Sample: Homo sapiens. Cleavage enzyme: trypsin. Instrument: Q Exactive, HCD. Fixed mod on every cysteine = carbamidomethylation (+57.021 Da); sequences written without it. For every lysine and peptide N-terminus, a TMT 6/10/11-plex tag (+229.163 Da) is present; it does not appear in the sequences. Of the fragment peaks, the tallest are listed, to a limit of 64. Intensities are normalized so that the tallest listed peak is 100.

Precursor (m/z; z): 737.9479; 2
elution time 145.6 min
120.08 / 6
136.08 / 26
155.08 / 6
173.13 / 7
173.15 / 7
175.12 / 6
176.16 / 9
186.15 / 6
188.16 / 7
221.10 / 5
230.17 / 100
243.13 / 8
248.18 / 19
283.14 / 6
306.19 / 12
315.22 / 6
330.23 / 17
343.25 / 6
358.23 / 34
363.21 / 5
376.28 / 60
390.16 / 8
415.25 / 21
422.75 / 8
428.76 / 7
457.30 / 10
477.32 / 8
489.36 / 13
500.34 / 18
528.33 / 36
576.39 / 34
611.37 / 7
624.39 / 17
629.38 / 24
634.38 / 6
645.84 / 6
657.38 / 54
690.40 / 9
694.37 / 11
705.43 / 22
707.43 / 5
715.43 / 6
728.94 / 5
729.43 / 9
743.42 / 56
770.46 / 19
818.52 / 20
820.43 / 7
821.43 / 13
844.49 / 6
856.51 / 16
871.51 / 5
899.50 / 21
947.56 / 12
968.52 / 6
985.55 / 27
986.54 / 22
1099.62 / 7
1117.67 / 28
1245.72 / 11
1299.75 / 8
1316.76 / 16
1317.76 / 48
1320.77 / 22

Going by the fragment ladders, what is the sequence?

A neutral mass of 1473.881 Da follows from the precursor at m/z 737.9479 with charge 2+.

y fragments, read from the C-terminus, starting with one water and one proton (19.018):
y1 376.28: +357.26 = K(+229.16)
y2 489.36: +113.08 = L/I
y3 576.39: +87.03 = S
y4 705.43: +129.04 = E
y5 818.52: +113.09 = L/I
y6 947.56: +129.04 = E
y8 1117.67: +170.11 = possibly A + V, or G + L/I (order not shown)
The whole peptide (MH+) lies 357.22 above the last y ion, matching Q with the terminal +229.16

b ions, from the N-terminus, starting at a proton (1.007):
b1 358.23: +357.22 = Q with the terminal +229.16
b2 415.25: +57.02 = G
b3 528.33: +113.08 = L/I
b4 657.38: +129.05 = E
b5 770.46: +113.08 = L/I
b6 899.50: +129.04 = E
b7 986.54: +87.04 = S
b8 1099.62: +113.08 = L/I
What is left from the last b ion to MH+ less water: 357.26 = K(+229.16)

The sequence assigned to this spectrum is QGLEIESLK, and its computed mass is 1473.881 Da. These steps cannot tell L from I.

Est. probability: 0.99
Marked peaks:
230.17: whole tag
243.13: internal LE
330.23: a1
358.23: b1
376.28: y1
415.25: b2
489.36: y2
500.34: a3
528.33: b3
576.39: y3
629.38: a4
657.38: b4
705.43: y4
728.94: prec-H2O^2+
729.43: prec-NH3^2+
770.46: b5
818.52: y5
871.51: a6
899.50: b6
947.56: y6
968.52: b7-H2O
986.54: b7
1099.62: b8
1117.67: y8